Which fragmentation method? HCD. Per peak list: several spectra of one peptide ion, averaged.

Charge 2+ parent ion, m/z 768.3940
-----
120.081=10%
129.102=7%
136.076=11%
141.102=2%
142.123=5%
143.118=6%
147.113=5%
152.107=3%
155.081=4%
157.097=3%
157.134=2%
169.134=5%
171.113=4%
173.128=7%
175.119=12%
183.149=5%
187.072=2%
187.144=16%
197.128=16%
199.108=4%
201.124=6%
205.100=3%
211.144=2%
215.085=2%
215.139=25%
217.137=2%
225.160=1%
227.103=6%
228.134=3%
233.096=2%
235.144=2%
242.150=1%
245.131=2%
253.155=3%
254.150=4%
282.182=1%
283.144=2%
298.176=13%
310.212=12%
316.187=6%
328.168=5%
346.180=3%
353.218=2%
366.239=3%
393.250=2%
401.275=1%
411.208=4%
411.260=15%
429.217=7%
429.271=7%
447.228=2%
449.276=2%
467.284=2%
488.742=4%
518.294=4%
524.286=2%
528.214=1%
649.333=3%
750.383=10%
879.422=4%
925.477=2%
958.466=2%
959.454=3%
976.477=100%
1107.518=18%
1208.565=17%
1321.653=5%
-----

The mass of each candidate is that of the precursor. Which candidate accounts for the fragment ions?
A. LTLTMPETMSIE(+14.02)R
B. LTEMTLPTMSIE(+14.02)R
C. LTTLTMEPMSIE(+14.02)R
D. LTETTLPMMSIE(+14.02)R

LTLTMPETMSIE(+14.02)R, option A. Ion types: b and y; matched: 12 for A, 6 for B, 8 for C and 5 for D.

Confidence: 0.99
Peak labels: 175.119 y1 +R; 518.294 y4 +SIE(+14.02); 649.333 y5 +M; 750.383 y6 +T; 879.422 y7 +E; 976.477 y8 +P; 488.742 y8 2+; 1107.518 y9 +M; 1208.565 y10 +T; 1321.653 y11 +L; 215.139 b2 +LT; 429.271 b4 +LT; 958.466 y8-H2O; 959.454 y8-NH3; 197.128 b2-H2O; 310.212 b3-H2O; 411.260 b4-H2O; 187.144 a2; 401.275 a4; 173.128 internal-SI-CO; 199.108 internal-PE-CO; 201.124 internal-SI; 205.100 internal-TM-CO; 215.085 internal-TM-H2O; 227.103 internal-PE; 233.096 internal-TM; 298.176 internal-TLT-H2O; 316.187 internal-TLT; 328.168 internal-LTM-H2O; 346.180 internal-LTM; 447.228 internal-TLTM